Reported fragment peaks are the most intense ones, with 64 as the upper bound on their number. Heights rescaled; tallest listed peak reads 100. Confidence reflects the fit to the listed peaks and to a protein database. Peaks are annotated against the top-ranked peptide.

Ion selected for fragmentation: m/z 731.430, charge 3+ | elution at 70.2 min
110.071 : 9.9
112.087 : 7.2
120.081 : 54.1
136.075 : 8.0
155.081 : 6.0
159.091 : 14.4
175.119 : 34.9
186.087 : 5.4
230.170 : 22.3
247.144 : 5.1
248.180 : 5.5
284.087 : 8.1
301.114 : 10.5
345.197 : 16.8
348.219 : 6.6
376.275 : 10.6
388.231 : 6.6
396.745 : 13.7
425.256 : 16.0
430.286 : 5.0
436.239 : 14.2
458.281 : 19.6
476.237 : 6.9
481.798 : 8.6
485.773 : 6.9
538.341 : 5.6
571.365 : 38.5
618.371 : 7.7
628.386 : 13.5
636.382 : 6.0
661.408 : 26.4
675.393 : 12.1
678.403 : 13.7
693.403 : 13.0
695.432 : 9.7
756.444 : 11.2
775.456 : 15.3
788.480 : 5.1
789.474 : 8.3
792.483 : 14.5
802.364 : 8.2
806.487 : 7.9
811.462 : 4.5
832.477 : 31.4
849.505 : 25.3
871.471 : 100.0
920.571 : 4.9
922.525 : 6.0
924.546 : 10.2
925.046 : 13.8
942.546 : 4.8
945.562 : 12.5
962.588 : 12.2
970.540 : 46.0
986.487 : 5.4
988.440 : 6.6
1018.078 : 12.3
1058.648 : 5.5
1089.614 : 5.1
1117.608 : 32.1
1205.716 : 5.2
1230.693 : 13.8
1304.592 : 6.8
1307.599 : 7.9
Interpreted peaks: 175.119: y1 | 695.432: y6 | 348.219: y6^2+ | 792.483: y7 | 396.745: y7^2+ | 849.505: y8 | 425.256: y8^2+ | 962.588: y9 | 481.798: y9^2+ | 538.341: y10^2+ | 661.408: y12^2+ | 811.462: y15^2+ | 924.546: y17^2+ | 345.197: b1 | 458.281: b2 | 571.365: b3 | 628.386: b4 | 756.444: b5 | 871.471: b6 | 970.540: b7 | 1117.608: b8 | 1230.693: b9 | 678.403: y6-NH3 | 775.456: y7-NH3 | 388.231: y7-NH3^2+ | 832.477: y8-NH3 | 945.562: y9-NH3 | 1058.648: y10-NH3 | 1205.716: y11-NH3 | 430.286: a2 | 942.546: a7 | 1089.614: a8 | 155.081: int(GP) | 186.087: int(GQ) | 247.144: int(VF) | 301.114: int(GQD) | 618.371: int(PPGPLR) | 112.087: Imm-R-NH3 | 120.081: Imm-F | 230.170: cleaved tag | 925.046: y17^2+ 13C
Top candidate: [TMT6plex]-DLLGQDVFLIGPPGPLRR
Match confidence: 0.99
Elemental formula: C98[13C]4H167N26[15N]O26
Intensity explained: 79%
Bonds covered: 13 of 17
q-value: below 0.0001
From protein: von Willebrand factor A domain-containing protein 8 (Vwa8, Q8CC88)
Position in protein: 99-116
Taxon: Mus musculus

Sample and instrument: The origin of the sample is Mus musculus. Sample details: strain: C57BL/6N; sex: male and female mixed in TMT set. The peptides result from digestion with trypsin. MS instrument: Orbitrap Exploris 240 | fragmentation: HCD.